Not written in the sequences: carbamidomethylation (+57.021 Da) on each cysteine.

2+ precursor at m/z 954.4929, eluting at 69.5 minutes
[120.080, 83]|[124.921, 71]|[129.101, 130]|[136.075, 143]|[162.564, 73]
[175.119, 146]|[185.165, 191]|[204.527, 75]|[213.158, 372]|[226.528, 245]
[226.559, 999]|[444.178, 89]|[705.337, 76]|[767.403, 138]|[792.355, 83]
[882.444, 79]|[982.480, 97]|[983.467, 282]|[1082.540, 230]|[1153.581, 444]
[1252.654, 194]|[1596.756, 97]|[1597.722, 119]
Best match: VLVNDDVAVTDSLYTAGR
ID confidence: confident
Modifications: none
Chemical formula: C82H134N22O30
Calculated mass: 1906.9636 Da
Explained intensity: 52%
Bond coverage: 9 of 17
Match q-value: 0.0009
Measured neutral mass: 1906.971 Da
Assignments:
y(1)+ +R: 175.119
y(7)+: 767.403
y(8)+ +D: 882.444
y(9)+ +T: 983.467
y(10)+ +V: 1082.540
y(11)+ +A: 1153.581
y(12)+ +V: 1252.654
y(15)+ +NDD: 1596.756
b(2)+ +VL: 213.158
a(2)+: 185.165
imm(Y): 136.075

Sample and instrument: Experimental condition: material: tomb wall material. Enzymatic digestion was performed using trypsin. Instrument: Orbitrap Exploris 480 (fragmentation by HCD).